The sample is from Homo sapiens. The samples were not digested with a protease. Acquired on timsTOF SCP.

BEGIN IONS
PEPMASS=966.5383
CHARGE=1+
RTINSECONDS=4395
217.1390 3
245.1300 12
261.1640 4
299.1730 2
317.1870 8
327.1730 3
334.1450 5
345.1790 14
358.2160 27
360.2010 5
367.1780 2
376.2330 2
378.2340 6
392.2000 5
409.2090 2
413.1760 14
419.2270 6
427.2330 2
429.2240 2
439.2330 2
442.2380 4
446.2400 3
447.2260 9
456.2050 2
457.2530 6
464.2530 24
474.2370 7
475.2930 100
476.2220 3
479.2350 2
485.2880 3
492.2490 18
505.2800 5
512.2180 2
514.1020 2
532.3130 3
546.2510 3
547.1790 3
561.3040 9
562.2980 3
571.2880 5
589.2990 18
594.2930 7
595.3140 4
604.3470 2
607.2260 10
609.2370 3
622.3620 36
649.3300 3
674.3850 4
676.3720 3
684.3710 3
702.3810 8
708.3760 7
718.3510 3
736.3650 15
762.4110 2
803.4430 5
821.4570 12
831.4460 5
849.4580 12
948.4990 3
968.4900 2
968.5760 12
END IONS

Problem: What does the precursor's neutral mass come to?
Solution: Result 965.531 Da; calc: (m/z − 1.00728) × 1.

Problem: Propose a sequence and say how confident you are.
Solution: SSGLFPFLV (confident)

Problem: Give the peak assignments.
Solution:
internal FP: 245.1300
internal LF: 261.1640
a(4): 317.1870
b(4)-H2O: 327.1730
b(4): 345.1790
internal LFP: 358.2160
y(3): 378.2340
internal FPF: 392.2000
a(5): 464.2530
b(5)-H2O: 474.2370
y(4): 475.2930
b(5): 492.2490
internal LFPF: 505.2800
a(6): 561.3040
a(6) 13C: 562.2980
b(6)-H2O: 571.2880
b(6): 589.2990
y(5): 622.3620
a(7): 708.3760
b(7)-H2O: 718.3510
b(7): 736.3650
a(8): 821.4570
b(8)-H2O: 831.4460
b(8): 849.4580

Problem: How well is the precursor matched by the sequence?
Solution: Error +9.1 ppm vs. calculated m/z 966.5295.

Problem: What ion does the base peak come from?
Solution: The signal at m/z 475.2930 corresponds to y(4), namely the last 4 residues (PFLV), charge 1+.